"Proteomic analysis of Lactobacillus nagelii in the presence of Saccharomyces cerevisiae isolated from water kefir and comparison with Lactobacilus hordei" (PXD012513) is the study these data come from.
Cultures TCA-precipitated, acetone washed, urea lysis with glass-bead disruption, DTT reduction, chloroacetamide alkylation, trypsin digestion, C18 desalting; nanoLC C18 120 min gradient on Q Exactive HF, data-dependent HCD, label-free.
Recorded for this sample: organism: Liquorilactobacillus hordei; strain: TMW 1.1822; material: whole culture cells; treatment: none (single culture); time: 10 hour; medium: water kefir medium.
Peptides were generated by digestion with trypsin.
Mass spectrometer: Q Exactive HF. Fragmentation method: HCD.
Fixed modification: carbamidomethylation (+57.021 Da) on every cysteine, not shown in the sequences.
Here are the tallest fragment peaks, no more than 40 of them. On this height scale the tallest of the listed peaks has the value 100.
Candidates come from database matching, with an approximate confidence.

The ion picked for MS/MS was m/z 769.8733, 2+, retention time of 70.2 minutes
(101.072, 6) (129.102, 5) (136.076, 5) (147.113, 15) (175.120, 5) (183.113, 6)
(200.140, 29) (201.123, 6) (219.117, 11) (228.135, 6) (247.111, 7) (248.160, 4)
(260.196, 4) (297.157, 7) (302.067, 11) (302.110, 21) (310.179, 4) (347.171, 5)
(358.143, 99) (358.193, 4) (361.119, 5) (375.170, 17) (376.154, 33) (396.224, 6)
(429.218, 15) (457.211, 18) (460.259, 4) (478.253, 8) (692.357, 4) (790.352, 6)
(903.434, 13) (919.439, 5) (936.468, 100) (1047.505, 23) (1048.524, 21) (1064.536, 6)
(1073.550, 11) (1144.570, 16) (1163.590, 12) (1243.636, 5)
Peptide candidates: {"EVM(+15.99)VQPFDVTETK": "very high"}
PTMs: oxidation on M3 | Theoretical neutral mass: 1537.7334 Da | Bond coverage: 6 of 12 | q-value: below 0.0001 | Species: Liquorilactobacillus hordei | Measured neutral mass: 1537.732 Da | Order taken from the database: E1-M3, P6-V9, T10-E11
Fragment ions: y(1) = 147.11, y(2) = 248.16, y(4) = 478.25, y(8) = 936.47, y(9) = 1064.54, y(10) = 1163.59, b(3) = 376.15, y(1)-H2O = 129.10, y(8)-NH3 = 919.44, y(9)-NH3 = 1047.51, b(3)-H2O = 358.14, b(4)-H2O = 457.21, a(2) = 201.12, VQ-CO internal = 200.14, VM(+15.99)-CO internal = 219.12, VQ internal = 228.14, VM(+15.99) internal = 247.11, M(+15.99)VQ internal = 375.17, imm Q = 101.07